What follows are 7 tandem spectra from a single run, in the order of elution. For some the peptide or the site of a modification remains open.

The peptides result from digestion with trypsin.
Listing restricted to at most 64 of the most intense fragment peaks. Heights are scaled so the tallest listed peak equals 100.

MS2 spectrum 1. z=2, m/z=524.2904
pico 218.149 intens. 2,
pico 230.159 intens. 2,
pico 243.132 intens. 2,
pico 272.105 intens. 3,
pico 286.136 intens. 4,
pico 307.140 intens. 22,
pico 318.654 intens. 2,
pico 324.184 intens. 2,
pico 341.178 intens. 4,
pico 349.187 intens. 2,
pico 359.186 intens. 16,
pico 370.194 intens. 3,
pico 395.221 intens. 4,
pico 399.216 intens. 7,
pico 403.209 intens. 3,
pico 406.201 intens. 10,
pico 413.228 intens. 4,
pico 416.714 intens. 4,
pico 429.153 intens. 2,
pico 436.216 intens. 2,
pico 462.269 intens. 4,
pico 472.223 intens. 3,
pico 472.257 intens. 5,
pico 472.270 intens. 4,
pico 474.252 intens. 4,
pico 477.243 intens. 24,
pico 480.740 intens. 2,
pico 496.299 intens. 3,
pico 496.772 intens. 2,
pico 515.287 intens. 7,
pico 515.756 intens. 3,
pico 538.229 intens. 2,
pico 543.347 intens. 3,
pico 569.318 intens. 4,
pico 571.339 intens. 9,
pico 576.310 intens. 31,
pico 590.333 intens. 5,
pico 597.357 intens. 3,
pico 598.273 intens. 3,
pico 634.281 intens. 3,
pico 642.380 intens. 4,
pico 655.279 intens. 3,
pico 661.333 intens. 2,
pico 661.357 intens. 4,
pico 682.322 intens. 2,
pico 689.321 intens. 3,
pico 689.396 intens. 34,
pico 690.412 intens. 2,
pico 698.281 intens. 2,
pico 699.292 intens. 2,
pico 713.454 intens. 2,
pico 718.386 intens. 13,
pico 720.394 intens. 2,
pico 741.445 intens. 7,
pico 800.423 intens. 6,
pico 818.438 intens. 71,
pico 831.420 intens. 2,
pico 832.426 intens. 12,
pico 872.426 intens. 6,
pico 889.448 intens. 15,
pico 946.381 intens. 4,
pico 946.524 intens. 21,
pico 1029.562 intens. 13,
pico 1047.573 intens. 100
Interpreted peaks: 689.396 (y6), 818.438 (y7), 946.524 (y8), 359.186 (b3), 800.423 (b7), 341.178 (b3-H2O), 515.287 (parent-H2O^2+), 1047.573 (parent)
Rank 1: TKEDAVRTK
Reliability: 0.40
Another precursor seems to contribute: SAGNGAQLMAK, 2+, precursor 524.26. Ions: 218.149 (y2), 349.187 (y3), 462.269 (y4), 590.333 (y5), 718.386 (y7), 832.426 (y8), 889.448 (y9)

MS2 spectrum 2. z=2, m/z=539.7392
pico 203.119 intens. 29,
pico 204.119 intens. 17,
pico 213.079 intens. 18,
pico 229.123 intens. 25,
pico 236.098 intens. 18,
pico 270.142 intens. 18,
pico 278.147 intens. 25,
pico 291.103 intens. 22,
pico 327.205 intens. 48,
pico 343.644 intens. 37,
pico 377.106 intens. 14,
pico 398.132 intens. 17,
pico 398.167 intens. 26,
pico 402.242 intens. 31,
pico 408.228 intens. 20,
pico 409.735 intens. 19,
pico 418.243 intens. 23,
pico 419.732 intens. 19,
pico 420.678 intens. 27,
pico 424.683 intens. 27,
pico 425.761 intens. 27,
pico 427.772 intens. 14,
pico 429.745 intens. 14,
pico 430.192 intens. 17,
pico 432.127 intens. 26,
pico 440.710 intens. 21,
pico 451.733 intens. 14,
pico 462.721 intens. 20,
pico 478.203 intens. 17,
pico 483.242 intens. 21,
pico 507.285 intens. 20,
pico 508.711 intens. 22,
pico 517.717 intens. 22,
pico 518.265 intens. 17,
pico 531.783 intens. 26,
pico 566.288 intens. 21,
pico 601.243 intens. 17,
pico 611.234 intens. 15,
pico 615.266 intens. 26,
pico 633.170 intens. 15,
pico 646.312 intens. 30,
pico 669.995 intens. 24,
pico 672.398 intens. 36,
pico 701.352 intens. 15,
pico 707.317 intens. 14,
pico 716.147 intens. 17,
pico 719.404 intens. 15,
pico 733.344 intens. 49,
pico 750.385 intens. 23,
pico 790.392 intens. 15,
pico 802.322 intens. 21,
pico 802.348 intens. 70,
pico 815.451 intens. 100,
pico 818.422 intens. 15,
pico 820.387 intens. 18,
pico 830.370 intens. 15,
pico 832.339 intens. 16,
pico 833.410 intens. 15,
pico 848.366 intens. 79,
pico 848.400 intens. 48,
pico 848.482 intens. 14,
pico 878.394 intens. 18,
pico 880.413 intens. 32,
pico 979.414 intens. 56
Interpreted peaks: 646.312 (y5), 733.344 (y6), 848.366 (y7), 424.683 (y7^2+), 979.414 (y8), 830.370 (y7-H2O), 203.119 (a2)
Rank 1: VMDSNDIER
Reliability: 0.50
Could also be: VMDSNDLER (confidence 0.25)
The I/L forms fit the peaks equally well.

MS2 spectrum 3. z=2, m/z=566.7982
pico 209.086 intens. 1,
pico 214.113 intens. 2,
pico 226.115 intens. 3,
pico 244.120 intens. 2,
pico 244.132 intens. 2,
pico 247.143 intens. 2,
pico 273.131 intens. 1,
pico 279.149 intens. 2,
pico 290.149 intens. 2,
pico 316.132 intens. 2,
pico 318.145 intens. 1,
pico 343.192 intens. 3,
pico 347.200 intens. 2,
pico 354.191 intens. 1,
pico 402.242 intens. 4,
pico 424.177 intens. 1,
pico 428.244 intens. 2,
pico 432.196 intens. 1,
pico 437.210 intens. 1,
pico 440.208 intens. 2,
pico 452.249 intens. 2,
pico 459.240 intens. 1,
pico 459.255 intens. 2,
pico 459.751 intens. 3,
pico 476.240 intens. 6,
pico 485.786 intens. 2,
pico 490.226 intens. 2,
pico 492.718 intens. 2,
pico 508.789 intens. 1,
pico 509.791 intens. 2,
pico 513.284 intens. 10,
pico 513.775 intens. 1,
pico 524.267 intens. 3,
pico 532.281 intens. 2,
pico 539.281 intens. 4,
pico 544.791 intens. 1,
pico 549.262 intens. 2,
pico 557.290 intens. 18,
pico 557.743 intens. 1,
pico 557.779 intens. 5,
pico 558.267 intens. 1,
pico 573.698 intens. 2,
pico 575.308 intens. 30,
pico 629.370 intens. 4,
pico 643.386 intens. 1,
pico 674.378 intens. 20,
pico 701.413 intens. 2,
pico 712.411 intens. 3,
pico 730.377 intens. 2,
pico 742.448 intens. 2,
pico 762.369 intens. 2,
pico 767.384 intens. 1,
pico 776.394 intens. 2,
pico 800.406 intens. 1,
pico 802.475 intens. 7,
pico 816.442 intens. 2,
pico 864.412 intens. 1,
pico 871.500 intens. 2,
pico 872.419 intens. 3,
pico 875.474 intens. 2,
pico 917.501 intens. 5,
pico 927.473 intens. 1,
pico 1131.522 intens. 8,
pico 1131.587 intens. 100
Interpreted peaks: no ion series assigned
Rank 1: no reliable match

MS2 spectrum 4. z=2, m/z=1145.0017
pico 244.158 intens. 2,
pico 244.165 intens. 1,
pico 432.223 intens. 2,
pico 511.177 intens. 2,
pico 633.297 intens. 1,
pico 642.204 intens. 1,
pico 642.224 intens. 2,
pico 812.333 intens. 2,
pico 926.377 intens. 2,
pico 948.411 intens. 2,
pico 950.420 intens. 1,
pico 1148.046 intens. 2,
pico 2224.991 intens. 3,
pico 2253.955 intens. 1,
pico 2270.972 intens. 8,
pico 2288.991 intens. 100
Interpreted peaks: 244.165 (y2), 432.223 (y4), 633.297 (y6), 948.411 (y9), 511.177 (b4), 642.224 (b5), 812.333 (b7), 926.377 (b8), 2288.991 (parent)
Rank 1: M[Oxidation]FSEMGLNSTGGLSNNSNGMPK
Reliability: 0.80
Could also be: MFSEM[Oxidation]GLNSTGGLSNNSNGMPK (confidence 0.05)
Localization is not certain.

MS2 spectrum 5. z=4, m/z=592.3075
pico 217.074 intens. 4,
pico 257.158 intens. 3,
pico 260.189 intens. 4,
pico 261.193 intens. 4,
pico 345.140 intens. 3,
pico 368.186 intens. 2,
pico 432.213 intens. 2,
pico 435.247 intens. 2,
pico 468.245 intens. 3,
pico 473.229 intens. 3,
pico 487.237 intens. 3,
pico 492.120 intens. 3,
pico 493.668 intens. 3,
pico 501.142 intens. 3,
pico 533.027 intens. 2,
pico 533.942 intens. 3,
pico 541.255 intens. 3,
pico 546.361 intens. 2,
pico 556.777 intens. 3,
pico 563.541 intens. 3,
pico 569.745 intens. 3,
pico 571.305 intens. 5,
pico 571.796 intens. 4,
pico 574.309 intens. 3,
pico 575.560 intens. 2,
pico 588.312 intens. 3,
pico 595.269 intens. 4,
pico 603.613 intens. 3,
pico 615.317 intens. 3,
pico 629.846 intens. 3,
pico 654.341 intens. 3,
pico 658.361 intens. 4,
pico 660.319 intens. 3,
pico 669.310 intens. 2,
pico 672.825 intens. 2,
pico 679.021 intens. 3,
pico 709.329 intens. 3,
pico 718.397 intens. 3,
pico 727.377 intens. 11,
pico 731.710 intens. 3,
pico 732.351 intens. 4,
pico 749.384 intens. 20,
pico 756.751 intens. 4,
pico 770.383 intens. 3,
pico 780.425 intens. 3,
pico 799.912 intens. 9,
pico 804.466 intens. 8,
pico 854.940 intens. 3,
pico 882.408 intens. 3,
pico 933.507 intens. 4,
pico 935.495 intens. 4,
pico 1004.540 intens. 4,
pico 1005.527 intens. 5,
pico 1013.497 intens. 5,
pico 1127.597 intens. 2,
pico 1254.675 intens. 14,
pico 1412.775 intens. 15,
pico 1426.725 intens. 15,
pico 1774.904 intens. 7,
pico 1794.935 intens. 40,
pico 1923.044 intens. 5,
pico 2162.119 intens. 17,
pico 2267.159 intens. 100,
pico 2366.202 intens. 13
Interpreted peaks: 804.466 (y8), 933.507 (y9), 1004.540 (y10), 571.305 (y11^2+), 1254.675 (y12), 1426.725 (y14), 749.384 (y15^2+), 799.912 (y16^2+), 1794.935 (y18), 1923.044 (y19), 727.377 (y21^3+), 2267.159 (y22), 435.247 (b8^2+), 556.777 (b11^2+), 2162.119 (y21-H2O), 257.158 (QK internal), 345.140 (SEQ internal), 541.255 (PVTAGD internal)
Rank 1: VSEQKPVTAGDLHAEGAMTALLK
Reliability: 0.99
Error: -12.8 ppm
Stretches of unproven order: E3-Q4, P6-V7, G10-D11, G16-K23

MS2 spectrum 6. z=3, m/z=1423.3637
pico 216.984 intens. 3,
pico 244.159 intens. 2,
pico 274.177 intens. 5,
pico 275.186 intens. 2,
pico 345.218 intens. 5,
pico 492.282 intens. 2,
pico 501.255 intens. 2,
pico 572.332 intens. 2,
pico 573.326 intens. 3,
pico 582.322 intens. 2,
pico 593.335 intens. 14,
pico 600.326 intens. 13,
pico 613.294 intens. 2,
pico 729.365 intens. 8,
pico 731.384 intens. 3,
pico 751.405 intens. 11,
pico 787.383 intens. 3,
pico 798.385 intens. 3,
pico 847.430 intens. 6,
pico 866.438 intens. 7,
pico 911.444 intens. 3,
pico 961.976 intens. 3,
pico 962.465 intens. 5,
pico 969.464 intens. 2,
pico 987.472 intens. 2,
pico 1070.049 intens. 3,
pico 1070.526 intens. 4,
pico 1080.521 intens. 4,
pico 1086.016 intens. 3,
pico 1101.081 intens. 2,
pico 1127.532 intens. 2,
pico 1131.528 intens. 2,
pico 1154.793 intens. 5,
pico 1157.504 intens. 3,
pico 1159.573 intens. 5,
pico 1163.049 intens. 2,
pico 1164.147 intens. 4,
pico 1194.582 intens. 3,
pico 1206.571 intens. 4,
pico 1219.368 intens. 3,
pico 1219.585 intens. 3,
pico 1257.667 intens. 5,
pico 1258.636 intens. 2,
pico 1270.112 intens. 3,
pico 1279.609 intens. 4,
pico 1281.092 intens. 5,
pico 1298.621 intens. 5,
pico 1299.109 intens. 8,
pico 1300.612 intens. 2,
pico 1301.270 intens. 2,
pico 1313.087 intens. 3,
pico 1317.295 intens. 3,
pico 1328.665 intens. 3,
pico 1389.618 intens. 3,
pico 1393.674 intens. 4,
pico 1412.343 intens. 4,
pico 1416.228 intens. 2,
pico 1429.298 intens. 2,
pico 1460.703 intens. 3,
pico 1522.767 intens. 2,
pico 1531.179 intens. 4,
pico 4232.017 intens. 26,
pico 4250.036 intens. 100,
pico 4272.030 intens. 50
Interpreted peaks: no ion series assigned
Rank 1: no confident match

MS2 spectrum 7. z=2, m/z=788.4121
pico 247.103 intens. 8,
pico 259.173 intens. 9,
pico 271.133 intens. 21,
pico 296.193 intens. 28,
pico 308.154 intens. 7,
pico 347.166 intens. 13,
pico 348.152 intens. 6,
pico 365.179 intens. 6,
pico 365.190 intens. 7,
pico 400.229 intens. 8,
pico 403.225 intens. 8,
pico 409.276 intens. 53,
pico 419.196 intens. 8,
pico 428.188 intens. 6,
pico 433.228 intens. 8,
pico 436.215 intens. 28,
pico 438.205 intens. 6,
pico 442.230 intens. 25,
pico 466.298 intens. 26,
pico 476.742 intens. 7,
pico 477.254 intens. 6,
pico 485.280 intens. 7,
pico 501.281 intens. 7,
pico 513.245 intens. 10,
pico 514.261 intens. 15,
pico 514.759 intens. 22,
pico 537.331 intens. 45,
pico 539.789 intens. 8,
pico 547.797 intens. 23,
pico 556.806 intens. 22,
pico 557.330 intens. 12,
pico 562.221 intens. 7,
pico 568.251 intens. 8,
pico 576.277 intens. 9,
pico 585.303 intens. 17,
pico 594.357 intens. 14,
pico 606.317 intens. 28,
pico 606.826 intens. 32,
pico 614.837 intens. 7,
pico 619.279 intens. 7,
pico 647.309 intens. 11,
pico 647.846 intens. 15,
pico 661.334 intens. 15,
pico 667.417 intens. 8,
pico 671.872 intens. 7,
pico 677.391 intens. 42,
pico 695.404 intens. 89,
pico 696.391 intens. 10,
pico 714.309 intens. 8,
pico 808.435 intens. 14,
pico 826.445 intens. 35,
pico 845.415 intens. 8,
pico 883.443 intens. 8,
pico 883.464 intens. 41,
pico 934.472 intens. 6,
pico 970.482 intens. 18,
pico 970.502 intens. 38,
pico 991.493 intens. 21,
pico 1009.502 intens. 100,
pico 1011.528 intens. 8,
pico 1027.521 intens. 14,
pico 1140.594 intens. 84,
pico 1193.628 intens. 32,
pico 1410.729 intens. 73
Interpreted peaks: no ion series assigned
Rank 1: unknown